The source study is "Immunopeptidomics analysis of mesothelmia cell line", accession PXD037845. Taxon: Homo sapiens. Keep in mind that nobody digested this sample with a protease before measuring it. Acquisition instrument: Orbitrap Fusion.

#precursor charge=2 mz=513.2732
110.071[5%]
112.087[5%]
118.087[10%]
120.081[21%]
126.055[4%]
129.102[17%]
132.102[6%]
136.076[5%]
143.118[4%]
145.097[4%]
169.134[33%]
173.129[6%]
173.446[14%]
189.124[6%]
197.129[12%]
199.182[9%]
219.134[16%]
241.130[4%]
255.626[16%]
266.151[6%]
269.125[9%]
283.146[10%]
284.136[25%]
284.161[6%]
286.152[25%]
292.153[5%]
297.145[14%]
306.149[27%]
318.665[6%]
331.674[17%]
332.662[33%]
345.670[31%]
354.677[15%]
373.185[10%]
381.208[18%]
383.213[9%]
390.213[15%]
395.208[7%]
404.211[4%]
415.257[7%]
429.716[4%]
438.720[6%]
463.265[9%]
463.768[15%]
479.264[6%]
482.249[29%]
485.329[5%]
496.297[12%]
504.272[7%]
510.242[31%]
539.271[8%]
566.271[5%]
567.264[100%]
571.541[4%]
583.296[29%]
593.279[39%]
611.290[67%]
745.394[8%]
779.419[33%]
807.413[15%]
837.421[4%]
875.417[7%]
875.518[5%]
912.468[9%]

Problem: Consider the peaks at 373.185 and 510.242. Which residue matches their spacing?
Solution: The residue mass of histidine (H) is 137.059, which matches the gap of 137.057.

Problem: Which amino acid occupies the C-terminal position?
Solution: Leucine or isoleucine (L/I)

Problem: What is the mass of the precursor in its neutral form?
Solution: Taking the proton mass 1.00728 off the m/z and then multiplying by 2 gives 1024.532 Da.

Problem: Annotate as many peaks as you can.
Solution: 110.071 [H immonium], 112.087 [R-NH3 immonium], 132.102 [y1], 219.134 [y2], 255.626 [b4++], 266.151 [internal PVS-H2O], 269.125 [b2-NH3], 284.161 [internal PVS], 286.152 [b2], 297.145 [b5-H2O++], 306.149 [b5++], 345.670 [b6-H2O++], 354.677 [b6++], 373.185 [b3], 395.208 [b7-H2O++], 404.211 [b7++], 415.257 [y4], 438.720 [b8-H2O++], 482.249 [a4], 504.272 [p-H2O++], 510.242 [b4], 583.296 [a5], 593.279 [b5-H2O], 611.290 [b5], 779.419 [a7], 807.413 [b7]

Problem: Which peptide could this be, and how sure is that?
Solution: RESHTPVSI (99%)

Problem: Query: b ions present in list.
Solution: b2, b3, b4, b5, b6 and b7.

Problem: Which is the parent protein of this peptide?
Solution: Nucleosome-remodeling factor subunit BPTF (BPTF, Q12830), residues 735 to 743.